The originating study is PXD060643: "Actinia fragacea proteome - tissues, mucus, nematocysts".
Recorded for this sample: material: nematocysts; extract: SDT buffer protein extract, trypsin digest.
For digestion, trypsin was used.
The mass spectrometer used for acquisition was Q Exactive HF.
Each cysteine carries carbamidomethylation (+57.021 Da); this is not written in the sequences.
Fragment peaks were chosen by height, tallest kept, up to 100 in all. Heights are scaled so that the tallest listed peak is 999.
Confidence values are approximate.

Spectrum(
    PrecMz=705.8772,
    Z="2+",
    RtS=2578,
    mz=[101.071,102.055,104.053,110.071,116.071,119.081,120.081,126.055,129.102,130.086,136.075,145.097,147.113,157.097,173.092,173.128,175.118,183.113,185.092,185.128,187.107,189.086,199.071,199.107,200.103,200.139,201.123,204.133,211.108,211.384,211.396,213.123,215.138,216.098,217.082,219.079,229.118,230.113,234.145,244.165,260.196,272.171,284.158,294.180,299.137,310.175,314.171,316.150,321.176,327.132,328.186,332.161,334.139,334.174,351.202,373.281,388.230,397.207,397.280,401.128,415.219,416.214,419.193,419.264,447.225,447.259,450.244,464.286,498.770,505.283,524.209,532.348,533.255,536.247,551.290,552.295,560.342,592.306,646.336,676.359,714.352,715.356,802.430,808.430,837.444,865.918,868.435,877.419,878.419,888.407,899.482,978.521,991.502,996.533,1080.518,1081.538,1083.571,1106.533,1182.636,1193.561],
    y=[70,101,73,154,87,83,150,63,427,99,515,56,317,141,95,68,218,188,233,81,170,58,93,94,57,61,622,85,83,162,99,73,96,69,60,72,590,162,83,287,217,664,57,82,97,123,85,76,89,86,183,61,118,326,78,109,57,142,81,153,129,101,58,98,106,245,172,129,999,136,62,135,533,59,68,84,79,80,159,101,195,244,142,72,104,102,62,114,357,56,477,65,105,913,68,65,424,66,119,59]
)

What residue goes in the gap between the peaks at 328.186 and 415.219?
The residue matching the gap of 87.033 is serine (S), residue mass 87.032.

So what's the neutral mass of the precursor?
The expression (m/z − 1.00728) × 2 evaluates to 1409.740 Da.

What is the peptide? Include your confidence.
{"EVVSPPGVLPDSSK": "99%"}

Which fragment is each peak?
mz,ion
102.055,a1
129.102,y1-H2O
130.086,y1-NH3
147.113,y1
201.123,a2
211.108,b2-H2O
229.118,b2
234.145,y2
284.158,int VSP
310.175,b3-H2O
321.176,y3
328.186,b3
351.202,int PPGV
397.207,b4-H2O
415.219,b4
450.244,y9++
464.286,int PPGVL
498.770,y10++
533.255,y5
646.336,y6
802.430,y8
899.482,y9
978.521,y10-H2O
996.533,y10
1083.571,y11
1182.636,y12
Probable second peptide in the scan: ESSDLYYYNVR, charge 2, m/z 704.82; its peaks: y1 175.118, b2 217.082, y3 388.230, y4 551.290, y5 714.352, y6 877.419